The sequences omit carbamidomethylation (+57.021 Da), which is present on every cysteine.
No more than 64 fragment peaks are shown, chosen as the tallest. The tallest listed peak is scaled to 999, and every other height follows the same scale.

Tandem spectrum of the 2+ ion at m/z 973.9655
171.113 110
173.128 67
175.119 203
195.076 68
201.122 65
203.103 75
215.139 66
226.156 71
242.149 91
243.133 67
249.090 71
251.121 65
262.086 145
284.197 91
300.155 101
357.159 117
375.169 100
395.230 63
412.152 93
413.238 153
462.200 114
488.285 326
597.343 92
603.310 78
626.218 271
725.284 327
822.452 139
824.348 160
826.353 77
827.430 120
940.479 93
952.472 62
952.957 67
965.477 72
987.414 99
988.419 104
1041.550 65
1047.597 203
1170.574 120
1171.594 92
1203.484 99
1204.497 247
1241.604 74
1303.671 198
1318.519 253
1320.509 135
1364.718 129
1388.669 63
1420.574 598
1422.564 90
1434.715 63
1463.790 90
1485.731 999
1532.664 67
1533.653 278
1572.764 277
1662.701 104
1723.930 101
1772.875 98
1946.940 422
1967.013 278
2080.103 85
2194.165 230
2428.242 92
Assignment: [Carbamyl]-MSLSPFATETHVDEALR
Confidence: more likely than not
Neutral mass: 1945.916 Da
Explained peaks:
| m/z | ion |
|---|---|
| 175.119 | y1 |
| 262.086 | b2 |
| 357.159 | b3-18 |
| 375.169 | b3 |
| 462.200 | b4 |
| 488.285 | y4 |
| 603.310 | y5 |
| 940.479 | y8 |
| 1170.574 | y10 |
| 1241.604 | y11 |
| 1388.669 | y12 |
| 1485.731 | y13 |
| 1572.764 | y14 |
| 1772.875 | y16 |

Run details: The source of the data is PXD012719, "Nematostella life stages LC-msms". The sample under study is from Nematostella vectensis. Proteolysis was carried out with trypsin. Spectra were acquired on Q Exactive. Peaks come from MaxQuant's processed lists, in which most multiply charged fragments are given as 1+.